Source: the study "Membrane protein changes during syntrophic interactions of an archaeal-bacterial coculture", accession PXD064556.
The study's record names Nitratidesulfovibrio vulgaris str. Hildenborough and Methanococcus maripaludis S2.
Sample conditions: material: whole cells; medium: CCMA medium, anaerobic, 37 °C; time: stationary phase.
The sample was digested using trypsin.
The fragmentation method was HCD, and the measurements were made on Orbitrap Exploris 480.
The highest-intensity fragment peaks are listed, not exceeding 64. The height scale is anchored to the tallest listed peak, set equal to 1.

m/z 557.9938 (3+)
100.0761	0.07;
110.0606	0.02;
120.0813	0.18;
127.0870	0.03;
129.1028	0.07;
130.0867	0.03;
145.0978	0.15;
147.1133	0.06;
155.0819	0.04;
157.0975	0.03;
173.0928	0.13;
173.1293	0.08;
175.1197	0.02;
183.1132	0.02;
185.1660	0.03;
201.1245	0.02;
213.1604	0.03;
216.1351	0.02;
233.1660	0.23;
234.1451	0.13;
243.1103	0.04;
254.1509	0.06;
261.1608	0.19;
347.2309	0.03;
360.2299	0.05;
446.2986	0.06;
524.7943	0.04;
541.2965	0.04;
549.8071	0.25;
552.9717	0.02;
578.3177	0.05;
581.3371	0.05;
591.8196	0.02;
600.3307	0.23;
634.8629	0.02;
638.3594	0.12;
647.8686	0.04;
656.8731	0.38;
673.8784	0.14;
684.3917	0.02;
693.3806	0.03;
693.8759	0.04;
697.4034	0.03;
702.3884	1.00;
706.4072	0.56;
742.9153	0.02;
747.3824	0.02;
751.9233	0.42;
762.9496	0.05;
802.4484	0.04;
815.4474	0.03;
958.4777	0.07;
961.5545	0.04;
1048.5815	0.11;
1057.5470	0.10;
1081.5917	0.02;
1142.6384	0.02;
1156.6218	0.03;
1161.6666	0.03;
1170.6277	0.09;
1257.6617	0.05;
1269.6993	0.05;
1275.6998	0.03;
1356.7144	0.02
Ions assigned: 120.0813 [imm F], 175.1197 [y1], 233.1660 [a2], 261.1608 [b2], 360.2299 [b3], 541.2965 [y10-NH3²⁺], 549.8071 [y10²⁺], 591.8196 [y11-NH3²⁺], 600.3307 [y11²⁺], 647.8686 [b12-NH3²⁺], 656.8731 [y12²⁺], 697.4034 [b13-NH3²⁺], 706.4072 [y13²⁺], 762.9496 [y14²⁺]
Assignment: FLVLTPGREQIGVSR
Assignment confidence: probable, 90%
Mods: none | Formula: C75H126N22O21 | Calculated monoisotopic mass: 1670.9468 Da | Mass error: +7.6 ppm | Bonds covered: 6 of 14 | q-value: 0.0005 | Protein: Ribonuclease G (DVU_3055, Q726Q1) | Protein positions: 136-150 | Protein's organism: Nitratidesulfovibrio vulgaris | Precursor neutral mass: 1670.960 Da | Residues the ladder does not order: P6-S14